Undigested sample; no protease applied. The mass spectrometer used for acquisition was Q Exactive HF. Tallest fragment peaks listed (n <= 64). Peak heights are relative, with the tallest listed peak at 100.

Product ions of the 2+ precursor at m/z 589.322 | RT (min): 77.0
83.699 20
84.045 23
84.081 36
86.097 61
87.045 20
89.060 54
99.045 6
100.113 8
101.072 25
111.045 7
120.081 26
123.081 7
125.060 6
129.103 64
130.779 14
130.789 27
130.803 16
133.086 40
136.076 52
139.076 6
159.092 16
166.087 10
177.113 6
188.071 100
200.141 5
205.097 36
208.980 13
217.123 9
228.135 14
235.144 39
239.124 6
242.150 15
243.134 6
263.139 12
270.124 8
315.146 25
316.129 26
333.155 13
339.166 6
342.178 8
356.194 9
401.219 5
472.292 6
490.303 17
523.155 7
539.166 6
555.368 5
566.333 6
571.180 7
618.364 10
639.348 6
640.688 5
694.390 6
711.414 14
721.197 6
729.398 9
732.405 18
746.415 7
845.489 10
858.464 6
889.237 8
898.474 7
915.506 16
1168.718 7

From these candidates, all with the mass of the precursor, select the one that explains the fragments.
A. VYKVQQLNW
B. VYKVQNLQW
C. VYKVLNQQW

B. Matching b and y ions: 6 for A, 8 for B and 6 for C.

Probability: 99%
Fragment annotation: {"84.05": "immonium Q-NH3", "84.08": "immonium K-NH3", "86.10": "immonium L/I", "101.07": "immonium Q", "136.08": "immonium Y", "159.09": "immonium W", "205.10": "y1", "235.14": "a2", "263.14": "b2", "315.15": "y2-H2O", "316.13": "y2-NH3", "333.16": "y2", "342.18": "internal VQN", "356.19": "internal QNL", "472.29": "b4-H2O", "490.30": "b4", "618.36": "b5", "732.41": "b6", "845.49": "b7", "898.47": "y7-NH3", "915.51": "y7"}